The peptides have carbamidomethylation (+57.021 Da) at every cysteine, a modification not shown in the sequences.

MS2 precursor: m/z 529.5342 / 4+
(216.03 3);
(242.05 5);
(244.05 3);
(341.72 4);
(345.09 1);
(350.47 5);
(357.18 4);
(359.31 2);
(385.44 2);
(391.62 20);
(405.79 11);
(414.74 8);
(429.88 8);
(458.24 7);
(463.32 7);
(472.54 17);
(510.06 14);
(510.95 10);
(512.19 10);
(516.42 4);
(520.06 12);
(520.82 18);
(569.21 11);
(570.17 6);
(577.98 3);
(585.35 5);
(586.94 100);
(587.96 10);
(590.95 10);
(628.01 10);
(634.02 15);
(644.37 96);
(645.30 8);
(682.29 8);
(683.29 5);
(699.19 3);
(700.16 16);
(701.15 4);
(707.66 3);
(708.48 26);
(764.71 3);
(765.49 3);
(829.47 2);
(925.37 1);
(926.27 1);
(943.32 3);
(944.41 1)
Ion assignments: y10^2+ at 586.94 | y10^3+ at 391.62 | y11^2+ +D at 644.37 | y12^2+ +Q at 708.48 | y13^2+ +L at 764.71 | y15^3+ +LE at 590.95 | y16^3+ +E at 634.02 | b2 +NT at 216.03 | b3 +E at 345.09 | b4 +L at 458.24 | b6 +EL at 700.16 | b8 +QD at 943.32 | b9^2+ +P at 520.82 | b5-H2O at 569.21 | b6-H2O at 682.29 | y12^3+ or b8^2+ at 472.54 | y8^2+ or y13^3+ at 510.06 | b6 isotope at 701.15 | b8 isotope at 944.41
First choice: NTELELQDPGQVEK(+4)EIHK(+4)
Confidence: high
Lower-ranked matches: n/a
Modified residues: a SILAC label on K14 and a SILAC label on K18 | Formula: C90H139[2H]8N25O33 | Calculated monoisotopic mass: 2114.1095 Da | Cleavages seen: 8 of 17 | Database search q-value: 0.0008 | From protein: Interferon-induced GTP-binding protein Mx2 (MX2, P20592) | Location: 175-192 | Precursor neutral mass: 2114.108 Da

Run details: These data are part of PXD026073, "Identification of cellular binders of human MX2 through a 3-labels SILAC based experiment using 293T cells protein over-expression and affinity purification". Material from Homo sapiens was analysed. Conditions of this sample: strain: 293T; material: cell lysate; extract: streptavidin affinity purification. The protease here was trypsin. Tandem mass spectra were obtained on LTQ Orbitrap Velos. The fragment scans are low resolution (about ±0.5 m/z).